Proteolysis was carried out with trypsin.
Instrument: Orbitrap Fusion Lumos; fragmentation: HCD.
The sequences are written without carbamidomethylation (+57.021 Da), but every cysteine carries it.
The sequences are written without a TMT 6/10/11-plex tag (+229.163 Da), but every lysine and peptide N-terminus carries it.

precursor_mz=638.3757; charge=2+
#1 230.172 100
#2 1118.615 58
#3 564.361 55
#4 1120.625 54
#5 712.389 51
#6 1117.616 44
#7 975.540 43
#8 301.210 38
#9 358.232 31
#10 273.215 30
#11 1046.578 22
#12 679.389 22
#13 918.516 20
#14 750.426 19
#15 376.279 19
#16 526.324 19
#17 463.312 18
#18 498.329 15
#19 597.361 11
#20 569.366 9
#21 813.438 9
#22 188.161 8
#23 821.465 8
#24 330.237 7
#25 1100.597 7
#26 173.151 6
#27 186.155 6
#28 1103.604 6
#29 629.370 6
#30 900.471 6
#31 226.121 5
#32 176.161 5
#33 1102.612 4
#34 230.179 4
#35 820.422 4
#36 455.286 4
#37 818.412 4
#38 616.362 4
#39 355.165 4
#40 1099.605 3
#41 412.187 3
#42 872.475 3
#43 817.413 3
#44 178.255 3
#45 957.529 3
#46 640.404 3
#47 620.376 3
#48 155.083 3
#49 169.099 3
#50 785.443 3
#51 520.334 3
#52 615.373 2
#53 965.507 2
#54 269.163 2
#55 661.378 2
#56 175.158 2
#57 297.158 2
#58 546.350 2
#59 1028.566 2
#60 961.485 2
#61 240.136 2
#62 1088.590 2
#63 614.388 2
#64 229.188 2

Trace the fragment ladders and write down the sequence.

The precursor has m/z 638.3757 and charge 2+, which gives a neutral mass of 1274.737 Da.

y series, read from the C-terminus, starting from water plus a proton (19.018):
y1 376.279: +357.261 = K(+229.16)
y2 463.312: +87.033 = S
y3 564.361: +101.049 = T
y4 679.389: +115.028 = D
y5 750.426: +71.037 = A
y6 821.465: +71.039 = A
y7 918.516: +97.051 = P
y8 975.540: +57.024 = G
What remains between the final y ion and the whole peptide (MH+)? 300.20 = A with the terminal +229.16

b series, N-terminal end first, starting from the mass of a proton (1.007):
b1 301.210: +300.203 = A with the terminal +229.16
b2 358.232: +57.022 = G
b3 455.286: +97.054 = P
b4 526.324: +71.038 = A
b5 597.361: +71.037 = A
b6 712.389: +115.028 = D
b7 813.438: +101.049 = T
b8 900.471: +87.033 = S
Last b ion to whole peptide (MH+, less water): 357.26 = K(+229.16)

Matched to AGPAADTSK, 1274.724 Da calc.

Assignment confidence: high, 99%
Peak identities: 376.28 [y1], 463.31 [y2], 564.36 [y3], 679.39 [y4], 750.43 [y5], 821.47 [y6], 918.52 [y7], 975.54 [y8], 301.21 [b1], 358.23 [b2], 455.29 [b3], 526.32 [b4], 597.36 [b5], 712.39 [b6], 813.44 [b7], 900.47 [b8], 546.35 [y3-18], 661.38 [y4-18], 957.53 [y8-18], 273.22 [a1], 330.24 [a2], 498.33 [a4], 569.37 [a5], 785.44 [a7], 872.48 [a8], 629.37 [precursor-18(2+)], 155.08 [internal GP], 169.10 [internal PA], 226.12 [internal GPA], 240.14 [internal PAA], 297.16 [internal GPAA], 355.17 [internal PAAD], 230.17 [tag ion]